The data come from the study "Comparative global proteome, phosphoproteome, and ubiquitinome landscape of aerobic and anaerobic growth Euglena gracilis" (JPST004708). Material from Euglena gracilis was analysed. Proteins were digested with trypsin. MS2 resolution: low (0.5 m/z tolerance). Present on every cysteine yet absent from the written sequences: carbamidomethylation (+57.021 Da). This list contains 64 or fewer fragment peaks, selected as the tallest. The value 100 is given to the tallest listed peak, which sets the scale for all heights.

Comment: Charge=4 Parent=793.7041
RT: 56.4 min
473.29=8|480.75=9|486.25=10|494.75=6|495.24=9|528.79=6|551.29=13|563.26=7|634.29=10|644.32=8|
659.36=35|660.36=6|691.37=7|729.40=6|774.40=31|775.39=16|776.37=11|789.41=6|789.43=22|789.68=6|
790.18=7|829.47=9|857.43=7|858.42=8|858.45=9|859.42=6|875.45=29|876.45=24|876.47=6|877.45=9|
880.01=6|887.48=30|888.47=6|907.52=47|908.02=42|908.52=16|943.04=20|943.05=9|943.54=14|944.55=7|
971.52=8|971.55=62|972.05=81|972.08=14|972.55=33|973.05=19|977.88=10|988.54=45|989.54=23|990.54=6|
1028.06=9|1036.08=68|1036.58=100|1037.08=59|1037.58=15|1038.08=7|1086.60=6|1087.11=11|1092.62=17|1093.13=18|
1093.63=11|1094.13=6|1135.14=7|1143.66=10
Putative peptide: QIAKDYGVLIEGAGVALRGLFIIDGEGKLR
Conf.: 99%
Modifications: none; Chemical formula: C144H239N39O41; Calculated mass: 3170.7816 Da; Precursor mass error: +1.8 ppm; Bond coverage: 13 of 29; Stretches of unproven order: Q1-I2, A3-V8, G14-V15, A16-F21, G25-E26, G27-R30
Annotation:
473.29=8 y4|480.75=9 unknown|486.25=10 unknown|494.75=6 unknown|495.24=9 b9²⁺|528.79=6 unknown|551.29=13 b10²⁺|563.26=7 unknown|634.29=10 unknown|644.32=8 b12²⁺|
659.36=35 y6|660.36=6 y6+i|691.37=7 unknown|729.40=6 unknown|774.40=31 y7|775.39=16 y7+i|776.37=11 unknown|789.41=6 unknown|789.43=22 parent-H2O⁴⁺|789.68=6 unknown|
790.18=7 unknown|829.47=9 y15²⁺|857.43=7 b8-H2O|858.42=8 unknown|858.45=9 b8-NH3|859.42=6 b8-NH3+i|875.45=29 b8|876.45=24 unknown|876.47=6 unknown|877.45=9 unknown|
880.01=6 unknown|887.48=30 y8|888.47=6 y8+i|907.52=47 y17²⁺|908.02=42 unknown|908.52=16 unknown|943.04=20 y18²⁺|943.05=9 unknown|943.54=14 unknown|944.55=7 unknown|
971.52=8 unknown|971.55=62 unknown|972.05=81 y19²⁺|972.08=14 unknown|972.55=33 unknown|973.05=19 unknown|977.88=10 y28³⁺|988.54=45 b9|989.54=23 b9+i|990.54=6 unknown|
1028.06=9 unknown|1036.08=68 unknown|1036.58=100 y20²⁺|1037.08=59 unknown|1037.58=15 unknown|1038.08=7 unknown|1086.60=6 b21²⁺|1087.11=11 unknown|1092.62=17 unknown|1093.13=18 y21²⁺|
1093.63=11 unknown|1094.13=6 unknown|1135.14=7 unknown|1143.66=10 unknown